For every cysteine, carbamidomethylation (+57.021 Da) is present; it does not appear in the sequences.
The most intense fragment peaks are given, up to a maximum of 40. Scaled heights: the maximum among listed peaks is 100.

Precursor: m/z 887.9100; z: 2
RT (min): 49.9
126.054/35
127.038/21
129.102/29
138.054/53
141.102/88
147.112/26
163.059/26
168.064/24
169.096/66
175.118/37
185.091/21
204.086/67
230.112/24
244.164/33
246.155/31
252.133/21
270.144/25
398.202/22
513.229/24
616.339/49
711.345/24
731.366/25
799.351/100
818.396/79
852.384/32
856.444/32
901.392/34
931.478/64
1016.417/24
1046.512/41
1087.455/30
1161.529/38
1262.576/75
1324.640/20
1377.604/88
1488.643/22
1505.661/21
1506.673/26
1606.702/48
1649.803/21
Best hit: APTQDTDDLSDEQIAR (99%)
Mass error: +2.1 ppm | Explained intensity: 60% | Cleavages seen: 13 of 15 | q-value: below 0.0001 | Source protein: Replication factor C subunit 1 (RFC1, A0A671TF91) | Residues: 212-227 | Species: Sparus aurata | Neutral mass: 1773.805 Da | Stretches of unproven order: E12-I14
Ions assigned:
126.054/35 = unknown
127.038/21 = unknown
129.102/29 = unknown
138.054/53 = unknown
141.102/88 = a2
147.112/26 = unknown
163.059/26 = unknown
168.064/24 = unknown
169.096/66 = b2
175.118/37 = y1
185.091/21 = unknown
204.086/67 = unknown
230.112/24 = int. TQ
244.164/33 = unknown
246.155/31 = y2
252.133/21 = b3-18
270.144/25 = b3
398.202/22 = b4
513.229/24 = b5
616.339/49 = y5
711.345/24 = unknown
731.366/25 = y6
799.351/100 = unknown
818.396/79 = y7
852.384/32 = y15(2+)
856.444/32 = unknown
901.392/34 = unknown
931.478/64 = y8
1016.417/24 = unknown
1046.512/41 = y9
1087.455/30 = unknown
1161.529/38 = y10
1262.576/75 = y11
1324.640/20 = unknown
1377.604/88 = y12
1488.643/22 = y13-17
1505.661/21 = y13
1506.673/26 = y13 isotope
1606.702/48 = y14
1649.803/21 = unknown

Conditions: The sample material stems from Sparus aurata. The sample: material: skin mucus; treatment: hypoxia. Proteins were proteolysed with trypsin. The instrument in this experiment was Q Exactive.